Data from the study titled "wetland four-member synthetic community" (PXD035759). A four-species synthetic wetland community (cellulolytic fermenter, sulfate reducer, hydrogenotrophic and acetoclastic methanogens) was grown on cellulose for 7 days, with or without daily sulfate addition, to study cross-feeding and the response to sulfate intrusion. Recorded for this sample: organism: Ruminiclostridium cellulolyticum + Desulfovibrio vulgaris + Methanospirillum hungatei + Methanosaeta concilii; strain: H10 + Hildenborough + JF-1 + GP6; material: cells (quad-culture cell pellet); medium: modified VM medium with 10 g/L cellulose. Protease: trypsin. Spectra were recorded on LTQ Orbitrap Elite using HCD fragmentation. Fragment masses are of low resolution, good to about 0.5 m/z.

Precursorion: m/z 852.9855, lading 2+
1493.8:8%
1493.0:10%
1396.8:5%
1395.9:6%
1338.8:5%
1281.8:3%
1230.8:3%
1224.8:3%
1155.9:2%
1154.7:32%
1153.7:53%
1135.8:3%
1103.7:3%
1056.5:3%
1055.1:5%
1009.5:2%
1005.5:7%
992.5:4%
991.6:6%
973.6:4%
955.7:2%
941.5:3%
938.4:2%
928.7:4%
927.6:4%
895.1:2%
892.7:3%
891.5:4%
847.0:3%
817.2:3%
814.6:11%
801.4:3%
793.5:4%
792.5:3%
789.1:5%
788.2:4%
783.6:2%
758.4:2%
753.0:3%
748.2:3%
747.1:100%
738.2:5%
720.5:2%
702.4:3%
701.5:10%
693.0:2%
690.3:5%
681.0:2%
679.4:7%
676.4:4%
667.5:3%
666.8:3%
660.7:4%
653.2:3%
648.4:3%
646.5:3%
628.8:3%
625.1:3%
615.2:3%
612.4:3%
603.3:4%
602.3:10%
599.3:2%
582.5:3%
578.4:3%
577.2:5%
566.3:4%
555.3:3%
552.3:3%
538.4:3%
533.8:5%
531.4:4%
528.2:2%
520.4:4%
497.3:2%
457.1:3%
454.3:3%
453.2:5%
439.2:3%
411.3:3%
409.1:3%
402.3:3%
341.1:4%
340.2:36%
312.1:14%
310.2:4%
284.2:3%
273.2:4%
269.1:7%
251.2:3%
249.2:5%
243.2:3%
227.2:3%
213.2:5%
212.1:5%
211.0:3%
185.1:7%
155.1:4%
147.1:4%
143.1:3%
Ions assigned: 402.3: y3 +NLR | 531.4: y4 +E | 602.3: y5 +A | 701.5: y6 +V | 814.6: y7 +L | 927.6: y8 +I | 1153.7: y10 +PE | 1224.8: y11 +A | 1281.8: y12 +G | 1338.8: y13 +G | 1395.9: y14 +G | 1493.0: y15 +P | 747.1: y15^2 | 310.2: b3 +IVP | 552.3: b7 | 1103.7: b12 | 1135.8: y10-H2O | 603.3: y5 13C | 702.4: y6 13C | 1154.7: y10 13C | 1396.8: y14 13C | 1493.8: y15 13C
Hits:
  IVPGGGAPEILVAENLR, 99%
Bonds covered: 12 of 16
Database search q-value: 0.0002
Protein: Thermosome beta subunit (thsB, F4BZ89)
Precursor neutral mass: 1703.956 Da
Residues the ladder does not order: I1-V2, P8-E9, N15-R17